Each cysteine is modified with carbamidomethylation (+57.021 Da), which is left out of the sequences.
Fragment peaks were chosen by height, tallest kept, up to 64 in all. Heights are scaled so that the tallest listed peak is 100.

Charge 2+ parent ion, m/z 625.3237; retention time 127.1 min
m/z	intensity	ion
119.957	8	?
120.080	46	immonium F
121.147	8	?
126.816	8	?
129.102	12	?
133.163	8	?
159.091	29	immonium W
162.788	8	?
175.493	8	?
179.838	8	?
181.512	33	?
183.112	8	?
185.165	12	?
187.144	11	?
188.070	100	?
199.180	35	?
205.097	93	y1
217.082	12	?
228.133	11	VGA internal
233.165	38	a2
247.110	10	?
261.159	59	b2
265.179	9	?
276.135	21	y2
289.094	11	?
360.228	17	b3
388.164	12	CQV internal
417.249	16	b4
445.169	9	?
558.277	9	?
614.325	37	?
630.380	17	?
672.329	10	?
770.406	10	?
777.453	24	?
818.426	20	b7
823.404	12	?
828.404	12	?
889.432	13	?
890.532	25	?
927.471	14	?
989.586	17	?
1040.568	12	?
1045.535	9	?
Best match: IFVGLCQVGAW - 99%
Intensity explained: 40% | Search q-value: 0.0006 | From protein: Cytoplasmic dynein 1 heavy chain 1 (DYNC1H1, Q14204) | Taxon: Homo sapiens | Precursor neutral mass: 1248.633 Da | Order taken from the database: I1-F2, L5-Q7, V8-G9

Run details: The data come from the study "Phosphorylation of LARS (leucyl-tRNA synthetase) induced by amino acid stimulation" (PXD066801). The sample analysed here came from Homo sapiens. Cleaved with trypsin. What were the spectra measured on? Orbitrap Eclipse.